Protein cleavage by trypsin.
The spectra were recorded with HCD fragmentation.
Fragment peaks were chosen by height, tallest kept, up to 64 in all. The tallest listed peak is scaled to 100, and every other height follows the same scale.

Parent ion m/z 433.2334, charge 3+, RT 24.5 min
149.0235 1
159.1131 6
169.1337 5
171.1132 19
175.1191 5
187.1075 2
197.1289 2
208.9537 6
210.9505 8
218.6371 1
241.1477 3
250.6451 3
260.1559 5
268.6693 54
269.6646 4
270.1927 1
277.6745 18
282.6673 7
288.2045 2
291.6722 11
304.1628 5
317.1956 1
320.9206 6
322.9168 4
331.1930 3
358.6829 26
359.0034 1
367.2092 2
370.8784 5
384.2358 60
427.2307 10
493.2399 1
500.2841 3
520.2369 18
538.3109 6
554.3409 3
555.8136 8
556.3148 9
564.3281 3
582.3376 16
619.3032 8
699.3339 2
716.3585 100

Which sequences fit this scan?
RINPTPVSEER - 0.99

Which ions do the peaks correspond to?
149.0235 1 ?
159.1131 6 VS-CO internal
169.1337 5 PV-CO internal
171.1132 19 ?
175.1191 5 y1
187.1075 2 VS internal
197.1289 2 PV internal
208.9537 6 ?
210.9505 8 ?
218.6371 1 ?
241.1477 3 b4 2+
250.6451 3 ?
260.1559 5 ?
268.6693 54 ?
269.6646 4 ?
270.1927 1 b2
277.6745 18 ?
282.6673 7 b5-H2O 2+
288.2045 2 ?
291.6722 11 b5 2+
304.1628 5 y2
317.1956 1 ?
320.9206 6 ?
322.9168 4 ?
331.1930 3 b6-H2O 2+
358.6829 26 y6 2+
359.0034 1 ?
367.2092 2 b3-NH3
370.8784 5 ?
384.2358 60 b3
427.2307 10 prec-H2O 3+
493.2399 1 ?
500.2841 3 ?
520.2369 18 y4
538.3109 6 ?
554.3409 3 a5
555.8136 8 ?
556.3148 9 ?
564.3281 3 b5-H2O
582.3376 16 b5
619.3032 8 y5
699.3339 2 y6-NH3
716.3585 100 y6

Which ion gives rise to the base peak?
The ion y6 accounts for m/z 716.3585: the last 6 residues (PVSEER), charge 1+.

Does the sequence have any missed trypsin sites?
missed=1; after R1.

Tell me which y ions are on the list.
y1, y2, y4, y5 and y6.